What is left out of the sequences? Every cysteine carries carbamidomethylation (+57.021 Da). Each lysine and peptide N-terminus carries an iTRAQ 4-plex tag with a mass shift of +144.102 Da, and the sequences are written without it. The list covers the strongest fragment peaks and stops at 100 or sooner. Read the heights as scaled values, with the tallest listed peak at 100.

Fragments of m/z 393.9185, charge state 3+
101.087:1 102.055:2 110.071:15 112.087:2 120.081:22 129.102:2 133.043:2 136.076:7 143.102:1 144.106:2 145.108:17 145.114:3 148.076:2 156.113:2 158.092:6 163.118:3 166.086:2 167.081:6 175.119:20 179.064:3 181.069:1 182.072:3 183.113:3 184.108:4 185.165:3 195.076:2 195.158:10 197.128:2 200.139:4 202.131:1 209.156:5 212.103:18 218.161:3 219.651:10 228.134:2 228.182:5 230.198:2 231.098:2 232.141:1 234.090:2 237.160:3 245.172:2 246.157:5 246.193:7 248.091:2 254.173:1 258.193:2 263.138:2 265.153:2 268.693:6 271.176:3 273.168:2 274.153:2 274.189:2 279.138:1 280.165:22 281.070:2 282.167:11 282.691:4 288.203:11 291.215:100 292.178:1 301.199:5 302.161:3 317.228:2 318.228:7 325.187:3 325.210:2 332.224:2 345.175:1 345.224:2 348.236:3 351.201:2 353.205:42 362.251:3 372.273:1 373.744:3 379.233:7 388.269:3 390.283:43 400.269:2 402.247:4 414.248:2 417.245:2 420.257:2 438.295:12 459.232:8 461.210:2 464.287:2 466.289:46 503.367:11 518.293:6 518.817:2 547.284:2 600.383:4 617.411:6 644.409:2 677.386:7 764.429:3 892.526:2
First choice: HAIPNLVK
Certainty: very high, 99%
Modified residues: only the fixed ones
Precursor mass error: -3.6 ppm
Bond coverage: 7 of 7
Neutral mass: 1178.734 Da
Order not shown by the fragments: none
Peak identities: 291.22: y1, 466.29: b3, 390.28: y2, 353.21: b2, 212.10: internal PN, 145.11: intact tag, 110.07: immonium H, 438.30: a3, 282.17: b1, 503.37: y3, 677.39: b5, 617.41: y4, 184.11: internal PN-28, 200.14: internal NL-28, 600.38: y4-17, 325.19: internal IPN, 325.21: a2, 273.17: b4-18(2+), 274.19: y1-17, 228.13: internal NL, 254.17: a1, 372.27: y2-18

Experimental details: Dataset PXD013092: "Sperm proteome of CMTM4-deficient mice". Sample source (organism): Mus musculus. Recorded for this sample: material: sperm; itraq mix: Cmtm4 knockout and wild type. The digestion used trypsin. Tandem mass spectra were obtained on Q Exactive.